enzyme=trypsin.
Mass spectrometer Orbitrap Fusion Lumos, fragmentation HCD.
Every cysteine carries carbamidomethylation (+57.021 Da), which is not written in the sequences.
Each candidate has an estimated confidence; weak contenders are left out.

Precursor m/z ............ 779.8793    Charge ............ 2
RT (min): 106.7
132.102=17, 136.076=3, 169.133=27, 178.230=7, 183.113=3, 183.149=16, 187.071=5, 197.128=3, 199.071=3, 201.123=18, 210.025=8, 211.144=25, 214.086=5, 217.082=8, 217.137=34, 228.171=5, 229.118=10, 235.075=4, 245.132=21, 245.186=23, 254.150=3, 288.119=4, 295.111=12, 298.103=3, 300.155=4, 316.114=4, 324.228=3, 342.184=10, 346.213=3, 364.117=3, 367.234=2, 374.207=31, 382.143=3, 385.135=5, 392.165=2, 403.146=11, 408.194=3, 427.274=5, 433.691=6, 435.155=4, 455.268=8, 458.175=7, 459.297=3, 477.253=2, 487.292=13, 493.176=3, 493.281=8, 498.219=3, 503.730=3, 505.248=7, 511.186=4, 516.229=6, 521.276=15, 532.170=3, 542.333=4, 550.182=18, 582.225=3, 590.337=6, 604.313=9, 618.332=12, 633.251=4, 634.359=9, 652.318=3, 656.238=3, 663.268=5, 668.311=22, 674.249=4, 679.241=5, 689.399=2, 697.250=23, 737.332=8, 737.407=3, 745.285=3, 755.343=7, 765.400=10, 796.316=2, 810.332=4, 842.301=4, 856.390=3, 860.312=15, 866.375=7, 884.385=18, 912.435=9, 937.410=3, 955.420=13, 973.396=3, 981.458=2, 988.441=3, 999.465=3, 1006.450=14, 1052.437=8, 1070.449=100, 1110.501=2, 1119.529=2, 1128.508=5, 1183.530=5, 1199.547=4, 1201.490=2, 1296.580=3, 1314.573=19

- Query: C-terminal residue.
  It is leucine or isoleucine (L/I).

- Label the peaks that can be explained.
  y1 = 132.10, immonium Y = 136.08, a2 = 217.14, b2 = 245.13, y2 = 245.19, internal SEA = 288.12, internal EAD-H2O = 298.10, internal ADL = 300.16, internal EAD = 316.11, b3 = 342.18, internal M(+15.99)SE = 364.12, internal PLY = 374.21, internal FM(+15.99)S = 382.14, internal SEAD = 403.15, a4 = 427.27, internal M(+15.99)SEA = 435.16, b4 = 455.27, internal YFM(+15.99) = 458.18, internal MPLY = 505.25, internal FM(+15.99)SE = 511.19, internal PLYF = 521.28, a5 = 590.34, b5 = 618.33, internal PLYFM(+15.99) = 668.31, a6 = 737.41, internal PLYFM(+15.99)S = 755.34, b6 = 765.40, b7 = 912.44, b8-H2O = 981.46, b8 = 999.47, b9-H2O = 1110.50, b9 = 1128.51, b10 = 1199.55, b11 = 1314.57

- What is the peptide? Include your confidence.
  LMPLYFM(+15.99)SEADLL
Match probability: 99%
Next best: none

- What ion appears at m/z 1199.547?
  m/z 1199.547 represents b10, namely the first 10 residues (LMPLYFMSEA), charge 1+.

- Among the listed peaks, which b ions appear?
  b2, b3, b4, b5, b6, b7, b8, b9, b10 and b11.

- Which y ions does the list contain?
  y1 and y2.